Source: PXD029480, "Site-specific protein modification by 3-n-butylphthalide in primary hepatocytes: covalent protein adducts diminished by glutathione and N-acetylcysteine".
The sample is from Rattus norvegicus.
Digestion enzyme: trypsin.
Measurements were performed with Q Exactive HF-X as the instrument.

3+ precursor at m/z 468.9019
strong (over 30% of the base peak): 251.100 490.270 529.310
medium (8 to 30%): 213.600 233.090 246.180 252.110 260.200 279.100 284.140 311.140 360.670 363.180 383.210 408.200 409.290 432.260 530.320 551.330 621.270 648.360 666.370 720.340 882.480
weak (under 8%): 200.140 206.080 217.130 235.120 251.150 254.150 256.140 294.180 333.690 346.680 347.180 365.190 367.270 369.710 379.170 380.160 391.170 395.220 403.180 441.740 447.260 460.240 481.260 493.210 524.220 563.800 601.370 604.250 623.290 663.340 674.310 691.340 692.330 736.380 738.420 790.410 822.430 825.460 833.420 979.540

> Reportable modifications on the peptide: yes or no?
No, nothing to report.

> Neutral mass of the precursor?
The m/z less the proton mass (1.00728), all multiplied by 3, is 1403.684 Da.

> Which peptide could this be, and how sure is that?
1. DYFPGSHNQVLK	almost certain, 99%

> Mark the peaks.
{"260.20": "y2", "601.37": "y5", "738.42": "y6", "369.71": "y6++", "825.46": "y7", "882.48": "y8", "441.74": "y8++", "979.54": "y9", "490.27": "y9++", "563.80": "y10++", "279.10": "b2", "481.26": "y9-H2O++", "251.10": "a2", "379.17": "int PGSH", "621.27": "int PGSHNQ"}

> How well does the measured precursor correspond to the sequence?
From the calculated m/z, 468.9017, an error of +0.4 ppm follows.

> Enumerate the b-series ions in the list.
b2.